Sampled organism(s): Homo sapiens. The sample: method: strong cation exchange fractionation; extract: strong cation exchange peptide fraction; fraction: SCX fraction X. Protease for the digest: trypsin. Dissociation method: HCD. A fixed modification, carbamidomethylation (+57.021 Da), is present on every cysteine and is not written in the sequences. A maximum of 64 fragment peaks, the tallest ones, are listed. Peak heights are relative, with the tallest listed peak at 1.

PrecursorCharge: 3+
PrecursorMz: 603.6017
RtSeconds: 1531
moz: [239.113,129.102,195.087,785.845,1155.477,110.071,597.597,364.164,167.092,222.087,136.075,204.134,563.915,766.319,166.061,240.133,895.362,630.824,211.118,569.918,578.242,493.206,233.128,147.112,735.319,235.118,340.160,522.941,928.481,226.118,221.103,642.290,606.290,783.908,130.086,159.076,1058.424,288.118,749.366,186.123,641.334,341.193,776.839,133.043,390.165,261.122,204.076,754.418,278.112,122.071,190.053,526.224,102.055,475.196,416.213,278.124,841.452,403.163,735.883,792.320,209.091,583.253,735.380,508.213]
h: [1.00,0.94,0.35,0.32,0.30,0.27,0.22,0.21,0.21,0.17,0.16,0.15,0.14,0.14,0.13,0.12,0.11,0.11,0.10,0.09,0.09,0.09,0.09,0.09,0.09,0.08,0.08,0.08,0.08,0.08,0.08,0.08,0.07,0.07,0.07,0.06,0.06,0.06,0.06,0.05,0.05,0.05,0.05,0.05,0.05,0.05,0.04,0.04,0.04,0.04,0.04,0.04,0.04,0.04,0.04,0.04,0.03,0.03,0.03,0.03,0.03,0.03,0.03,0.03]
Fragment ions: 147.112 y1; 204.134 y2; 364.164 y3; 493.206 y4; 606.290 y5; 766.319 y6; 895.362 y7; 1058.424 y8; 1155.477 y9; 578.242 y9 2+; 642.290 y10 2+; 735.319 y12 2+; 785.845 y13 2+; 569.918 y14 3+; 239.113 b2; 340.160 b3; 526.224 b5; 129.102 y1-H2O; 130.086 y1-NH3; 186.123 y2-H2O; 475.196 y4-H2O; 776.839 y13-H2O 2+; 221.103 b2-H2O; 508.213 b5-H2O; 211.118 a2; 597.597 parent-H2O 3+; 159.076 int(TG); 233.128 int(PY-CO); 261.122 int(PY); 288.118 int(TGE); 390.165 int(PYE); 403.163 int(ECL); 416.213 int(TGEK); 792.320 int(PYECLE); 102.055 immonium E; 110.071 immonium H; 133.043 immonium C(cam); 136.075 immonium Y
Assignment: THTGEKPYECLECGK, fair, 75%; alternatively THTGEKPYECIQ[Deamidated]CGK, speculative, 10%
More than one peptide fits the precursor and some of the fragments.